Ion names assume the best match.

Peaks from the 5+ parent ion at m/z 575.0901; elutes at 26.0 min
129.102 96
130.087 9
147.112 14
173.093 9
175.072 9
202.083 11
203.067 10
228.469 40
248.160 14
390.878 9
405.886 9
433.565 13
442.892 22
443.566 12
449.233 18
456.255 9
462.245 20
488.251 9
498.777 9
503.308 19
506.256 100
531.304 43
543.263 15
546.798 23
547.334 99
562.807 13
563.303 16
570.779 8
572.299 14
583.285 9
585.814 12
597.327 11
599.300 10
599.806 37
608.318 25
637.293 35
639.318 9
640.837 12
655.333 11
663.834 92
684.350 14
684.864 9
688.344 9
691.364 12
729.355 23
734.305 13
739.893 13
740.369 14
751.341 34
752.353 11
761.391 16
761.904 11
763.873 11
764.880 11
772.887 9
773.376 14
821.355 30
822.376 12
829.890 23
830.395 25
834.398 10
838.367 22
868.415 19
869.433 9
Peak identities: y1 = 147.112, y5 = 583.285, y8^2+ = 449.233, y12^2+ = 691.364, y13^2+ = 739.893, b2 = 203.067, b8 = 868.415, y1-H2O = 129.102, y1-NH3 = 130.087, b13-H2O^2+ = 688.344, a2 = 175.072
Assignment: SDVSKDVHHSTSLPNLEKEGKPHSDK (90%)
Mods: none
Mass error: -0.6 ppm
Taxon: Homo sapiens
Precursor neutral mass: 2870.414 Da
Order taken from the database: S1-D2, V3-H8, H9-L13, N15-K18, E19-K21, P22-D25

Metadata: The analysed material came from Homo sapiens. The sample: strain: HEK-293T; material: nuclear extract; extract: mNeonGreen-Trap immunoprecipitation. The digestion used trypsin. Instrument: Orbitrap Exploris 480; fragmentation: HCD.